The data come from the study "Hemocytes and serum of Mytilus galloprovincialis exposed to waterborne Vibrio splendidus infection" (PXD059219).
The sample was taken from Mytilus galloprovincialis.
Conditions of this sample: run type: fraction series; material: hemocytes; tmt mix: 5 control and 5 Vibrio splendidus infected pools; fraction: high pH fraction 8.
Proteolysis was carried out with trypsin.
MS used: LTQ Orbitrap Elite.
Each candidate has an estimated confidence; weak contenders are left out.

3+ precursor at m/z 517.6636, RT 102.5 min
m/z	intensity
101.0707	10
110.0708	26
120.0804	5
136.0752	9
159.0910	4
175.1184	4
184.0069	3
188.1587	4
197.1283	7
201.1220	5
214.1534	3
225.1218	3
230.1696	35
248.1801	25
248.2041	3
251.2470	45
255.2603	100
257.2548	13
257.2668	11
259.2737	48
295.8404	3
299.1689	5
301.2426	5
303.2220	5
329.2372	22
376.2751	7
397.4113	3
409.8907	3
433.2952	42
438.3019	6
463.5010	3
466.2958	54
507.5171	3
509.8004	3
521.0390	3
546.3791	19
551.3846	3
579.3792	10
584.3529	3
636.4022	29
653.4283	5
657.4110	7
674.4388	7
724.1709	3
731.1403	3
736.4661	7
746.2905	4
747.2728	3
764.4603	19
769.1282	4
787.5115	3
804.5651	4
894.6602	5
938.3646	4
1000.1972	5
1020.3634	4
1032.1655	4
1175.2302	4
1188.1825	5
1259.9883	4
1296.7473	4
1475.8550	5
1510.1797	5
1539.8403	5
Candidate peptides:
- (tmt)-VHLGQIQIGK(tmt) (prob. 99%)
PTMs: a TMT 6/10/11-plex tag on the N-terminus and a TMT 6/10/11-plex tag on K10; Elemental formula: C65[13C]8H125N17[15N]2O17; Monoisotopic mass: 1549.9710 Da; Precursor error: -1.3 ppm; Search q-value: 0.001; Observed mass: 1549.969 Da; Residues the ladder does not order: none
Fragment assignments: 101.0707 (imm Q), 110.0708 (imm H), 230.1696 (tag ion), 299.1689 (int LGQ), 301.2426 (a1), 329.2372 (b1), 376.2751 (y1), 433.2952 (y2), 438.3019 (a2), 466.2958 (b2), 546.3791 (y3), 551.3846 (a3), 579.3792 (b3), 636.4022 (b4), 657.4110 (y4-NH3), 674.4388 (y4), 736.4661 (a5), 764.4603 (b5)